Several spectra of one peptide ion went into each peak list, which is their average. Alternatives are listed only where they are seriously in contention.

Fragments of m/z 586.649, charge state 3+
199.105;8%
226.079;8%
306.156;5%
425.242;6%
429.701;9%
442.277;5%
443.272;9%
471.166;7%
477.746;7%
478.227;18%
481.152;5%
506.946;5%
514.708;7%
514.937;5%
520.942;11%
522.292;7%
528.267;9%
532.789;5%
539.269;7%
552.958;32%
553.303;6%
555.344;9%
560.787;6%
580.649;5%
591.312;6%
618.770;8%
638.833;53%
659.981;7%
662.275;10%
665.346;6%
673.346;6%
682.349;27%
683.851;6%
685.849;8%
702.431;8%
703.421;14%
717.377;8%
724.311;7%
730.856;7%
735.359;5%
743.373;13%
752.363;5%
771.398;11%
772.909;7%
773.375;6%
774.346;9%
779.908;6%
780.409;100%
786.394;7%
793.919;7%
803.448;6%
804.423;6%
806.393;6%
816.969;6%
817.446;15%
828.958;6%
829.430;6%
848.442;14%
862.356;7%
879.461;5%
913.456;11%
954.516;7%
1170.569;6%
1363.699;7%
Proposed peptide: TPPVSPPQHDFLPGLR (high)
Molecular formula: C81H124N22O22
Theoretical neutral mass: 1756.9261 Da
Share of listed intensity explained: 50%
Backbone bonds with an ion: 9 of 15
Ions assigned:
199.105;8% b2
226.079;8% none
306.156;5% none
425.242;6% y4-NH3
429.701;9% none
442.277;5% y4
443.272;9% none
471.166;7% none
477.746;7% y8++
478.227;18% none
481.152;5% none
506.946;5% none
514.708;7% none
514.937;5% none
520.942;11% none
522.292;7% none
528.267;9% none
532.789;5% y9-H2O++
539.269;7% none
552.958;32% y15+++
553.303;6% none
555.344;9% y5
560.787;6% none
580.649;5% parent-H2O+++
591.312;6% none
618.770;8% none
638.833;53% y11++
659.981;7% none
662.275;10% none
665.346;6% none
673.346;6% y12-H2O++
682.349;27% y12++
683.851;6% none
685.849;8% none
702.431;8% y6
703.421;14% none
717.377;8% none
724.311;7% none
730.856;7% none
735.359;5% none
743.373;13% none
752.363;5% none
771.398;11% y14-H2O++
772.909;7% none
773.375;6% none
774.346;9% none
779.908;6% none
780.409;100% y14++
786.394;7% b8-H2O
793.919;7% none
803.448;6% none
804.423;6% b8
806.393;6% none
816.969;6% none
817.446;15% y7
828.958;6% y15++
829.430;6% none
848.442;14% none
862.356;7% none
879.461;5% parent++
913.456;11% none
954.516;7% y8
1170.569;6% none
1363.699;7% y12

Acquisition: Sample: Zea mays. Precursors were fragmented using CID.